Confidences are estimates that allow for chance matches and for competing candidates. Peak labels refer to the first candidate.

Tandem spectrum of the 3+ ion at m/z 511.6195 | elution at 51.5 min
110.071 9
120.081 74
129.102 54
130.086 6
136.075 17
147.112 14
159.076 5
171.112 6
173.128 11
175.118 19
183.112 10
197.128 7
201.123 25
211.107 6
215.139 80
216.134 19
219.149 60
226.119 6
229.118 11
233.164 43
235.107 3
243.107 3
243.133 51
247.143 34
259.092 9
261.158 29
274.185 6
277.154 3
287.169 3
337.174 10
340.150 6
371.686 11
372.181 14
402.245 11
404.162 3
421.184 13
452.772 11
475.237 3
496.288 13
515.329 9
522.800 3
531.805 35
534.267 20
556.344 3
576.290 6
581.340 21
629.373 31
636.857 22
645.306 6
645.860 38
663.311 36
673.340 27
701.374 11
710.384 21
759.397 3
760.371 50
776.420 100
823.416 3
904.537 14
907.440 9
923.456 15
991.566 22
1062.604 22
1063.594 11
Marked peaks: immonium F 120.081, int. AS 159.076, int. VA 171.112, y1 175.118, int. EV-CO 201.123, int. EV-H2O 211.107, a2 215.139, int. SK 216.134, int. EV 229.118, b2 243.133, int. EE 259.092, y2 274.185, int. ASK 287.169, y3 402.245, y7²⁺ 452.772, y8²⁺ 496.288, y4 515.329, y9-H2O²⁺ 522.800, y9²⁺ 531.805, y10²⁺ 581.340, y5 629.373, y11-H2O²⁺ 636.857, y11²⁺ 645.860, y12-H2O²⁺ 701.374, y12²⁺ 710.384, y7 904.537, y8 991.566, y9 1062.604
Proposed peptide: LEEVASKFNLQVR [99%]
Formula: C68H113N19O21
Intensity explained: 48%
Cleavages seen: 11 of 12
Measured neutral mass: 1531.837 Da

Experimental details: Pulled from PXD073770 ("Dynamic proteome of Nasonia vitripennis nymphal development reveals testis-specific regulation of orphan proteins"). The sample is from Nasonia vitripennis. The proteins underwent trypsin digestion. For these measurements the instrument was Q Exactive HF.